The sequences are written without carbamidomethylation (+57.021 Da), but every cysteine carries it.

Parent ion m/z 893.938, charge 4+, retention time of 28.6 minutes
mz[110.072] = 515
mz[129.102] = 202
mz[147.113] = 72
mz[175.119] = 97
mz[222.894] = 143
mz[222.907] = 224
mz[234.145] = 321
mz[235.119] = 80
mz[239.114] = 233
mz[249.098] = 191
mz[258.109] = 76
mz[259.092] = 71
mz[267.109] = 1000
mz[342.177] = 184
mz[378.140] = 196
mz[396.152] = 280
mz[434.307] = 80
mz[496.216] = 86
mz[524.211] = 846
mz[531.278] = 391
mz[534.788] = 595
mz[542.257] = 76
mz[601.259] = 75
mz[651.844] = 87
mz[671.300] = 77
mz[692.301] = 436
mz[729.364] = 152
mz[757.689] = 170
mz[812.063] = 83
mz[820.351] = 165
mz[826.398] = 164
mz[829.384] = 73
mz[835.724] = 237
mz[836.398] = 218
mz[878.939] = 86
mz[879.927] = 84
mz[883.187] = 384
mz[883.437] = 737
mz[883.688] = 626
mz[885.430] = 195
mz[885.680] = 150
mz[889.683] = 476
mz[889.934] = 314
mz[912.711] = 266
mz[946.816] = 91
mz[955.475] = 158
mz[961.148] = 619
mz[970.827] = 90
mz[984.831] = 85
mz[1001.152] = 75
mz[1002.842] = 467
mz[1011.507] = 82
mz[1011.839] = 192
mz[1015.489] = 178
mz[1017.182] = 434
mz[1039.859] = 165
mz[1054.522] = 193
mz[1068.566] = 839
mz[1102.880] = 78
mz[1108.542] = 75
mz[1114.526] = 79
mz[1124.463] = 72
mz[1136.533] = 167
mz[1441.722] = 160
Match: HEEQPAPGYDTHGRLRPEAQ(deam)PHPSAGPKPAESK (highly likely, 85%) or HEEQPAPGYDTHGRLRPEAQPHPSAGPKPAESK isolated at M+1 (less likely, 5%)
Formula: C154H234N48O51 | Explained intensity: 59% | Bond coverage: 11 of 32 | From protein: Tight junction protein 1 (TJP1, Q07157) | Measured neutral mass: 3571.723 Da
Ions assigned for the leading candidate:
* 147.113 = y(1)
* 234.145 = y(2)
* 531.278 = y(5)
* 1068.566 = y(11)
* 534.788 = y(11)²⁺
* 651.844 = y(13)²⁺
* 961.148 = y(27)³⁺
* 984.831 = y(28)³⁺
* 1017.182 = y(29)³⁺
* 1102.880 = y(31)³⁺
* 267.109 = b(2)
* 396.152 = b(3)
* 524.211 = b(4)
* 692.301 = b(6)
* 1124.463 = b(10)
* 757.689 = b(20)³⁺
* 835.724 = b(22)³⁺
* 129.102 = y(1)-H2O
* 249.098 = b(2)-H2O
* 378.140 = b(3)-H2O
* 496.216 = b(9)-H2O²⁺
* 239.114 = a(2)
* 889.683 = prec-NH3⁴⁺
* 235.119 = int PH
* 258.109 = int EQ
* 259.092 = int EE
* 601.259 = int PAPGYD
* 110.072 = imm. H
* 889.934 = prec-NH3⁴⁺ isotope

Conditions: The sample analysed here came from Homo sapiens. Recorded for this sample: material: kidney tissue; method: LC-MS/MS, Q Exactive HF. The digesting enzyme was trypsin. Method used for fragmentation: HCD.